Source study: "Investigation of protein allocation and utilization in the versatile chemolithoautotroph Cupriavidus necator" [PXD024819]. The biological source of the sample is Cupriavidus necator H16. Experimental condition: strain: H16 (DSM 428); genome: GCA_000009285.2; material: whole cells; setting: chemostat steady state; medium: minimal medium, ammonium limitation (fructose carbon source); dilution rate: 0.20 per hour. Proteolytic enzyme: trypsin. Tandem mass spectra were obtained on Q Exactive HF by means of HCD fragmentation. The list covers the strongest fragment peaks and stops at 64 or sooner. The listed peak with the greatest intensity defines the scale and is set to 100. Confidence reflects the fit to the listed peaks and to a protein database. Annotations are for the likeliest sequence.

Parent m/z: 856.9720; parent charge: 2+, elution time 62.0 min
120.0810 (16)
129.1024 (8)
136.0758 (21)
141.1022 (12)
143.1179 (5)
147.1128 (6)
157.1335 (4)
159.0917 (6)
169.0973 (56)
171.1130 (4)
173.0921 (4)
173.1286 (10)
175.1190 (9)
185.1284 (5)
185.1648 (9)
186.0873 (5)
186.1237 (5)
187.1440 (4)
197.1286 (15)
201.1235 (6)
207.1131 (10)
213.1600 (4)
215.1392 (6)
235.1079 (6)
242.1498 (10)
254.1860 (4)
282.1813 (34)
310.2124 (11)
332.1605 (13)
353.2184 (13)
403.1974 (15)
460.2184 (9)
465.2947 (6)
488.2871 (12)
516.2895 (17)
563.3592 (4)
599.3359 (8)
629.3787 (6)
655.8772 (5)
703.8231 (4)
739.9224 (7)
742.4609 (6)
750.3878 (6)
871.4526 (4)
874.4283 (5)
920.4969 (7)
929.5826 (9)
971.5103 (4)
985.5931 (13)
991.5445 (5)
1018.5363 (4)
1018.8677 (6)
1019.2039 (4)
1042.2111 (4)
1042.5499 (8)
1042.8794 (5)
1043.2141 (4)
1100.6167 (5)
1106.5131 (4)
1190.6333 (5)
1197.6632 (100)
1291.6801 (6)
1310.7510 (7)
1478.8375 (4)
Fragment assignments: 175.1190 y1; 629.3787 y5; 742.4609 y6; 1100.6167 y10; 599.3359 y11^2; 1310.7510 y12; 655.8772 y12^2; 1478.8375 y14; 739.9224 y14^2; 235.1079 b2; 332.1605 b3; 403.1974 b4; 1197.6632 b12; 207.1131 a2; 141.1022 int(PA-28); 157.1335 int(AL-28); 169.0973 int(PA); 185.1284 int(AL); 185.1648 int(VL-28); 213.1600 int(VL); 282.1813 int(PAL); 120.0810 Imm-F; 136.0758 Imm-Y
First choice: AYPALPDGSVLLPFPR, 99%
PTMs: none | Molecular formula: C82H125N19O21 | Precursor error: -0.2 ppm | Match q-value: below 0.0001 | From protein: Trans-aconitate 2-methyltransferase (H16_A0107, Q0KFG2) | Protein positions: 234-249 | Species: Cupriavidus necator